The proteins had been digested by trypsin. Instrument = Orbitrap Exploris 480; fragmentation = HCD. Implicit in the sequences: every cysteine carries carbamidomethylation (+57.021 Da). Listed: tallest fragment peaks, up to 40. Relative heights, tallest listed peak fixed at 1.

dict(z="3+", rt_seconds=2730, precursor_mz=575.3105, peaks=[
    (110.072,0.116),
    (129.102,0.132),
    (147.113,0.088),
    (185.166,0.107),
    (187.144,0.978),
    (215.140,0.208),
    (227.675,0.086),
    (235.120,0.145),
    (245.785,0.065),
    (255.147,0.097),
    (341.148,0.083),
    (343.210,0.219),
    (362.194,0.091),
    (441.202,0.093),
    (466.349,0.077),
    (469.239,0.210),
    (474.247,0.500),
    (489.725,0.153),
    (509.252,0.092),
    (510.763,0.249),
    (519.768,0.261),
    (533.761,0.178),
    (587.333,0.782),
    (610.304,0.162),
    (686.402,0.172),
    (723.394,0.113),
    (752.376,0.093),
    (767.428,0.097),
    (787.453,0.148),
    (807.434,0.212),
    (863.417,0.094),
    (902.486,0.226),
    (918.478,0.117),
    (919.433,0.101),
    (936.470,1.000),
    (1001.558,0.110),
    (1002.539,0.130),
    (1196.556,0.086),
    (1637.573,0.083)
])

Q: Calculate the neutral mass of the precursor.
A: Neutral mass: 1722.910 Da; formula: (m/z − 1.00728) × 3.

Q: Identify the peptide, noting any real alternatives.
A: KQDHTIVDTVLMAPR, probability 99%

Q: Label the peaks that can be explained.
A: TI-CO internal = 187.144; y5 = 587.333; y4 = 474.247; b9^2 = 519.768; b9-H2O^2 = 510.763; y8 = 902.486; y3 = 343.210; b8^2 = 469.239; TI internal = 215.140; y6 = 686.402; b5 = 610.304; y7 = 787.453; imm(H) = 110.072; y9 = 1001.558; y2-NH3 = 255.147; b4 = 509.252; b6^2 = 362.194

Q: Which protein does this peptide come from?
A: Integrin beta-4 (ITGB4, P16144), residues 878 to 892.

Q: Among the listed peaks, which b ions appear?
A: b4, b5, b6, b8 and b9.

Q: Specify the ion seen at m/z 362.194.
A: Ion: b6^2. m/z: 362.194. Corresponds to the first 6 residues (KQDHTI), charge 2+.